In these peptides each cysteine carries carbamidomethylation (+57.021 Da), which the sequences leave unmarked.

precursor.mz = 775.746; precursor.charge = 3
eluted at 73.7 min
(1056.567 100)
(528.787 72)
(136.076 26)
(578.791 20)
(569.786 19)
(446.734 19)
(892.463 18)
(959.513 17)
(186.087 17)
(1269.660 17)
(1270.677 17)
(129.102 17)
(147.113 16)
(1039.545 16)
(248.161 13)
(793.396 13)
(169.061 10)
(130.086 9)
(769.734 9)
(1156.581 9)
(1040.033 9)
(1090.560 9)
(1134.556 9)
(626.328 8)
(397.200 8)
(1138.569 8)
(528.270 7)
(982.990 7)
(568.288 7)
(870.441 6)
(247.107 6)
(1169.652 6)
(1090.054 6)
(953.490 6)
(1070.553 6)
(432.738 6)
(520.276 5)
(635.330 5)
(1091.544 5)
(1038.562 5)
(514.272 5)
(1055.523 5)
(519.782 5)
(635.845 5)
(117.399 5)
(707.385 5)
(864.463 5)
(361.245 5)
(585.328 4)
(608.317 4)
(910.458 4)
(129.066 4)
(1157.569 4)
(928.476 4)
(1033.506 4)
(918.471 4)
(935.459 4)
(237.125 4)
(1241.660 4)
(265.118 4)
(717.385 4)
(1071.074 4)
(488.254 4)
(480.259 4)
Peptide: GQPREPQVYTLPPSREELTK - 0.99
Elemental formula: C102H165N29O33
Calculated mass: 2324.2125 Da
Matched intensity: 85%
Bonds covered: 12 of 19
Order not fixed by the main ion series: G1-Q2, P3-E5, P6-Q7, P13-E16
Ion assignments: 129.102 y1-H2O | 130.086 y1-NH3 | 136.076 immonium Y | 147.113 y1 | 169.061 b2-NH3 | 186.087 b2 | 237.125 YT-CO internal | 247.107 YT-H2O internal | 248.161 y2 | 265.118 YT internal | 361.245 y3 | 397.200 b7^2 | 446.734 b8^2 | 480.259 y8^2 | 519.782 y9-H2O^2 | 520.276 y9-NH3^2 | 528.270 b9^2 | 528.787 y9^2 | 568.288 b5 | 569.786 b10-H2O^2 | 578.791 b10^2 | 585.328 y10^2 | 608.317 PREPQ internal | 626.328 b11-H2O^2 | 635.330 b11^2 | 635.845 y11^2 | 707.385 PREPQV internal | 717.385 y12^2 | 769.734 prec-H2O^3 | 793.396 b7 | 864.463 a8 | 892.463 b8 | 918.471 b16^2 | 959.513 y8 | 982.990 b17^2 | 1038.562 y9-H2O | 1039.545 b18^2 | 1055.523 b9 | 1056.567 y9 | 1090.054 b19^2 | 1090.560 b19^2 M+1 | 1138.569 b10-H2O | 1156.581 b10 | 1169.652 y10 | 1241.660 a11 | 1269.660 b11

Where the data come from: Organism: Macaca mulatta. Sample details: material: cerebrospinal fluid. Digestion: trypsin. The instrument in this experiment was Q Exactive; ions were fragmented by HCD.